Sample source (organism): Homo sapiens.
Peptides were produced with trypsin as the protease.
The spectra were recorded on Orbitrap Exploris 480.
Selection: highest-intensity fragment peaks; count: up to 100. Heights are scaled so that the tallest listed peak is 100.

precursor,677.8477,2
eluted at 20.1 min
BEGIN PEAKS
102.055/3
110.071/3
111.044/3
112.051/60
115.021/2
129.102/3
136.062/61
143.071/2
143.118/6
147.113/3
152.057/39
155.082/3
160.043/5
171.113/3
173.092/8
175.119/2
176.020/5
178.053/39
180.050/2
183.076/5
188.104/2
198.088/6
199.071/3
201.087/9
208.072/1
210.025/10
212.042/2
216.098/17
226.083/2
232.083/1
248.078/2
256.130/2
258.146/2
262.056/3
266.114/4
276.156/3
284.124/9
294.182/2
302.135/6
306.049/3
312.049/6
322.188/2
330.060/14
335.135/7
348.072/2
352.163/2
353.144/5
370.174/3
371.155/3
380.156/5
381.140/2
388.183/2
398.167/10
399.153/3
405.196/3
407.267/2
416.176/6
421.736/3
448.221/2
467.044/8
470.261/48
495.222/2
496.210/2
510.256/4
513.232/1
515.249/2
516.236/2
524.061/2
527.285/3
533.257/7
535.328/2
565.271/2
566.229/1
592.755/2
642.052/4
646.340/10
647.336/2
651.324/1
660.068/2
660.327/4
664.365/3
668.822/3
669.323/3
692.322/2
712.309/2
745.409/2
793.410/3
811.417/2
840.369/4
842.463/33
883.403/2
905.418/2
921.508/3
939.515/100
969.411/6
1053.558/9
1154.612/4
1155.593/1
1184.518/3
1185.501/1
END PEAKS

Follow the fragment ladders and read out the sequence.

The precursor ion (m/z 677.8477, charge 2+) has a neutral mass of 1353.681 Da.

The y-ion series, read from the C-terminus, with a start of 19.018 (water plus a proton):
y1 147.113: +128.095 = K
y2 276.156: +129.043 = E
y3 405.196: +129.040 = E
y4 533.257: +128.061 = Q
y5 646.340: +113.083 = L/I
y6 745.409: +99.069 = V
y7 842.463: +97.054 = P
y8 939.515: +97.052 = P
y9 1053.558: +114.043 = N
y10 1154.612: +101.054 = T
Gap between the last y ion and the whole peptide (MH+): 200.08 = a mass that would fit A + E

b ions: N-terminus first, starting mass one proton (1.007):
b2 201.087: +200.080 = a mass that would fit A + E
b3 302.135: +101.048 = T
b4 416.176: +114.041 = N
b5 513.232: +97.056 = P

From these steps alone: <200.080>TNPPVLQEEK. L stands for leucine or isoleucine, which have the same mass.

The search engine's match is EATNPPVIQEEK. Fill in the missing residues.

Gap 200.080 -> EA (200.080)
Total: 1353.678 Da calculated, 1353.681 Da from the precursor.

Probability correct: 99%
Annotated peaks:
939.515,y8
470.261,y8(2+)
842.463,y7
216.098,internal TN
398.167,b4-H2O
646.340,y5
1053.558,y9
284.124,b3-H2O
201.087,b2
173.092,a2
533.257,y4
302.135,b3
416.176,b4
198.088,internal TN-H2O
183.076,b2-H2O
1154.612,y10
147.113,y1
527.285,y9(2+)
102.055,a1
276.156,y2
921.508,y8-H2O
399.153,b4-NH3
664.365,internal PPVIQE
129.102,y1-H2O
421.736,y7(2+)
405.196,y3
258.146,y2-H2O
745.409,y6
515.249,y4-H2O
407.267,internal PPVI
188.104,internal TN-CO
516.236,y4-NH3
294.182,internal PPV
495.222,b5-H2O
388.183,a4
692.322,b7-NH3
513.232,b5